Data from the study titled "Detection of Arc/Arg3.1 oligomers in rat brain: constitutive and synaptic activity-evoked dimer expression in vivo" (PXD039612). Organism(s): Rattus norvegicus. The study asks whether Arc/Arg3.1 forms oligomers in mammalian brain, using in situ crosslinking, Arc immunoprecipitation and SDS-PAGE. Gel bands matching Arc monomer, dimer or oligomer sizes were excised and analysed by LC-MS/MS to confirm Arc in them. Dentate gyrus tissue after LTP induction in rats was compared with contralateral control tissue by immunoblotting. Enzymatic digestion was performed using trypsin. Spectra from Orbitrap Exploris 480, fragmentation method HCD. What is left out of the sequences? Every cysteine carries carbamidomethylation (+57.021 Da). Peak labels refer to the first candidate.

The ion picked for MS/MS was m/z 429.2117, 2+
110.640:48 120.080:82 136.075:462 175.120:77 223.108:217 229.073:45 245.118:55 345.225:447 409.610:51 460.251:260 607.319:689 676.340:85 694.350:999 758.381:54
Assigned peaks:
mz,ion
175.120,y1
345.225,y3
460.251,y4
607.319,y5
694.350,y6
676.340,y6-H2O
223.108,a2
120.080,immonium F
136.075,immonium Y
Top hit: YSFDLGR 0.99
Precursor error: +1.1 ppm
Matched intensity: 93%
Cleavages seen: 5 of 6
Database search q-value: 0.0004
From protein: Noelin-3 (Olfm3, P63057)
Measured neutral mass: 856.409 Da